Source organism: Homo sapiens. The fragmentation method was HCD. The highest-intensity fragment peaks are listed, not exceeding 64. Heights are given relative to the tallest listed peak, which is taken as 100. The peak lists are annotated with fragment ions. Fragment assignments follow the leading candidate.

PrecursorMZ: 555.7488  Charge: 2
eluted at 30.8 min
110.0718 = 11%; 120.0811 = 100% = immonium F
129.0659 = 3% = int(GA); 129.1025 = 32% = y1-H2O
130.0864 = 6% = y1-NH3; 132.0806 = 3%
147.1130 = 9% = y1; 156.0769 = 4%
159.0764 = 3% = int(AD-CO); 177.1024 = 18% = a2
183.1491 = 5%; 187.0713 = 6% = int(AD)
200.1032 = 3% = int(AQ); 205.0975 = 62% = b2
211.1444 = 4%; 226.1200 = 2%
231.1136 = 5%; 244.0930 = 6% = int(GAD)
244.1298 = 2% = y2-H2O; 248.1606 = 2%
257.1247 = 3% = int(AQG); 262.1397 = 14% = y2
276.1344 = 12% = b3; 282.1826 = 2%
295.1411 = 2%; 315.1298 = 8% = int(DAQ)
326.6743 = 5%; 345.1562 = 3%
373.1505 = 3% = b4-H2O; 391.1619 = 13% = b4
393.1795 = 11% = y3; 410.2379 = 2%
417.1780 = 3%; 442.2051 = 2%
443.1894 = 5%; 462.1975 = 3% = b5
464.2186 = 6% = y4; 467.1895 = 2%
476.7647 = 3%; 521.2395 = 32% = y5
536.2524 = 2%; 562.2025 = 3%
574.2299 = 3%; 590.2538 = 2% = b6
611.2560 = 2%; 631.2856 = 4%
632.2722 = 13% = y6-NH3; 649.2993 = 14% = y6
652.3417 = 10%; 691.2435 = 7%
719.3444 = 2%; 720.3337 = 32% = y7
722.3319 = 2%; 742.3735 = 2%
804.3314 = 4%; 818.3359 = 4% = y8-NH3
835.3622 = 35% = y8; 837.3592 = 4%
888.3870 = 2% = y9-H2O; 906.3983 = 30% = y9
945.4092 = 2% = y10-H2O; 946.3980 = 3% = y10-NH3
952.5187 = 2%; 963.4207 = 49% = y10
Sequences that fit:
- FGADAQGAMN[+0.9840]K	almost certain, 99%
Formula: C46H71N13O17S | Precursor mass error: +1.7 ppm | Share of listed intensity explained: 83% | Cleavages seen: 10 of 10 | Protein match: Myoglobin (MB, P02144) | Protein positions: 124-134 | Measured neutral mass: 1109.483 Da